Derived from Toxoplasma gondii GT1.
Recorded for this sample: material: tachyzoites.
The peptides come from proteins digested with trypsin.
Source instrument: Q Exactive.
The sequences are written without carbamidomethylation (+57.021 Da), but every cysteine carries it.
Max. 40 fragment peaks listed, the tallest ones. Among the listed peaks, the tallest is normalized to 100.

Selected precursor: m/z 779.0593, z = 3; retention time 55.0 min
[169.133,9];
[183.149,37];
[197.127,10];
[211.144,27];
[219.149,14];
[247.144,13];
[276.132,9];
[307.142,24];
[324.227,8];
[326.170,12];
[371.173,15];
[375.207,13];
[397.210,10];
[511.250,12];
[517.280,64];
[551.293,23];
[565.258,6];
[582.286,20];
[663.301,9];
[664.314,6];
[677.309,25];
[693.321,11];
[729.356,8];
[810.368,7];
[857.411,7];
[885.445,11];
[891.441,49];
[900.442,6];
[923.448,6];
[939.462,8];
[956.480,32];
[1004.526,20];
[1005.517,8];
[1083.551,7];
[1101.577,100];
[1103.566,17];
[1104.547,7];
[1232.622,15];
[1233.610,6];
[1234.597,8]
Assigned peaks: {"307.142": "y2 +CK", "517.280": "y4 +PL", "677.309": "y5 +C", "891.441": "y7 +LT", "1004.526": "y8 +L", "1101.577": "y9 +P", "551.293": "y9++", "1232.622": "y10 +M", "247.144": "b2 +VF", "885.445": "b8", "956.480": "b9 +A", "1234.597": "b11 +FM", "923.448": "y16-H2O++", "939.462": "b9-NH3", "219.149": "a2", "169.133": "int. PV-CO", "183.149": "int. PL-CO", "197.127": "int. PV", "211.144": "int. PL", "276.132": "int. FQ", "324.227": "int. PLL", "326.170": "int. PVE", "371.173": "int. CPL", "397.210": "int. PVEA", "511.250": "int. PVEAN", "582.286": "int. PVEANA"}
Rank 1: VFQPVEANAFMPLLTCPLCK (high)
Mods: only the fixed ones
Calculated monoisotopic mass: 2334.1575 Da
Mass error: -0.6 ppm
Explained intensity: 83%
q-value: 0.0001
Protein's organism: Toxoplasma gondii
Measured neutral mass: 2334.156 Da